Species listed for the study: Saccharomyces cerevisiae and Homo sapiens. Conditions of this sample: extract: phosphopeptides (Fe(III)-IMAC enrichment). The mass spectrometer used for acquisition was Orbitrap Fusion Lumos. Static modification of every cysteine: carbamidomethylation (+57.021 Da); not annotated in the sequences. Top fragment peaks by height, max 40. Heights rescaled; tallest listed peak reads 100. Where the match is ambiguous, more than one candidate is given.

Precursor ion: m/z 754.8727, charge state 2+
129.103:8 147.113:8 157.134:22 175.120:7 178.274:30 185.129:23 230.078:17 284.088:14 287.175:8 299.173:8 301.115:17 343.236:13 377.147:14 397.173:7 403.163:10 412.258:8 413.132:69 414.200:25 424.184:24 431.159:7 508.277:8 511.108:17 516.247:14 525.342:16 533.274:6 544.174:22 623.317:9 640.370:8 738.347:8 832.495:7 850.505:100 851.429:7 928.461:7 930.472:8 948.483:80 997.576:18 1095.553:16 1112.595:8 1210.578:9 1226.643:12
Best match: LANDFPLDLS(ph)PVK, probability 99%
Modified residues: phosphorylation on S10
Molecular formula: C66H106N15O23P
Theoretical neutral mass: 1507.7324 Da
Precursor error: -1.0 ppm
Bond coverage: 9 of 12
Labelled peaks: {"129.103": "y1-H2O", "147.113": "y1", "157.134": "a2", "185.129": "b2", "230.078": "int(ND)", "299.173": "b3", "301.115": "int(AND)", "343.236": "y3", "377.147": "int(NDF)", "397.173": "b4-NH3", "412.258": "y4-H3PO4", "414.200": "b4", "525.342": "y5-H3PO4", "623.317": "y5", "640.370": "y6-H3PO4", "738.347": "y6", "850.505": "y8-H3PO4", "851.429": "y7", "930.472": "y8-H2O", "948.483": "y8", "997.576": "y9-H3PO4", "1095.553": "y9", "1112.595": "y10-H3PO4", "1210.578": "y10", "1226.643": "y11-H3PO4"}